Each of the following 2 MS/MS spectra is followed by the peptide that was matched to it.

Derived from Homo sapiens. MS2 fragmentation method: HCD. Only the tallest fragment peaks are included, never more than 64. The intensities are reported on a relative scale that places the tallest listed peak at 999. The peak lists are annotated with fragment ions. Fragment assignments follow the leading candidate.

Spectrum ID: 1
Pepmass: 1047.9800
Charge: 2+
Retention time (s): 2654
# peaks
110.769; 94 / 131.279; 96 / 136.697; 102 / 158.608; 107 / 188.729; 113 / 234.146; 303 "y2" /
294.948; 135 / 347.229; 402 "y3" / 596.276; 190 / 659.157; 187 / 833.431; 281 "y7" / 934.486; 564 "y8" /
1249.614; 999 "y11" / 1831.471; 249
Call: LDSNSDDVDSLTDEEILSK
Estimated confidence: 90%
Molecular formula: C85H139N21O40
Monoisotopic mass: 2093.9488 Da
Precursor mass error: -1.6 ppm
Intensity explained: 67%
Organism: Homo sapiens
Order not fixed by the main ion series: L1-V8, D9-L11, D13-I16, S18-K19

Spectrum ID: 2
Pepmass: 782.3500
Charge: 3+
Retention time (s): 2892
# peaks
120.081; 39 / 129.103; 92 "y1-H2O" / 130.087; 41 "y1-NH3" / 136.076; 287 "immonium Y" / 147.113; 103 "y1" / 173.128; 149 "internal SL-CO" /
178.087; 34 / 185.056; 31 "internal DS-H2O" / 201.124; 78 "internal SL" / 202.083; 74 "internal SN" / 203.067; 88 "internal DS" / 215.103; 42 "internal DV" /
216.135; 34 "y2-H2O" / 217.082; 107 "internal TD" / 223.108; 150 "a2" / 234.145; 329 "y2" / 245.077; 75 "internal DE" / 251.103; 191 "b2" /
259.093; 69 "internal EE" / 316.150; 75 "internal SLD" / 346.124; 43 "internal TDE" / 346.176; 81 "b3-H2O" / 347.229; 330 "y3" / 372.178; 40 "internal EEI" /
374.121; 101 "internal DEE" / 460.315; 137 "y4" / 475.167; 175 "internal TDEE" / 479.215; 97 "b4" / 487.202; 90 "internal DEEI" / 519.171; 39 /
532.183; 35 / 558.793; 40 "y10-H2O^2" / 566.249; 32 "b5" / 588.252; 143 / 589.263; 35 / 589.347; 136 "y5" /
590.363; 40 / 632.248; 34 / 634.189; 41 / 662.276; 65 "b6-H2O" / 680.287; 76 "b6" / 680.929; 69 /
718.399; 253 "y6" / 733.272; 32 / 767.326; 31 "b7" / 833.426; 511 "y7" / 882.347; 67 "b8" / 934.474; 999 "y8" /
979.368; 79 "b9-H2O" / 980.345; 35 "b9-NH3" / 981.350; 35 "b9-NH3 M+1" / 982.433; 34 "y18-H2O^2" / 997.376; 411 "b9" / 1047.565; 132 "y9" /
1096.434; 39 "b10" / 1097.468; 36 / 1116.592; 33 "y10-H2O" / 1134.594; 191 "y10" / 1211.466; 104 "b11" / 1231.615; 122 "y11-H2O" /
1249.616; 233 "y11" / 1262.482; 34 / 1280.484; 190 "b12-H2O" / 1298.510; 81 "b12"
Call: YSLDSNSDDVDSLTDEEILSK
Estimated confidence: 90%
Molecular formula: C97H153N23O44
Monoisotopic mass: 2344.0442 Da
Precursor mass error: -6.8 ppm
Intensity explained: 92%
Organism: Homo sapiens
Order not fixed by the main ion series: Y1-S2, L3-D4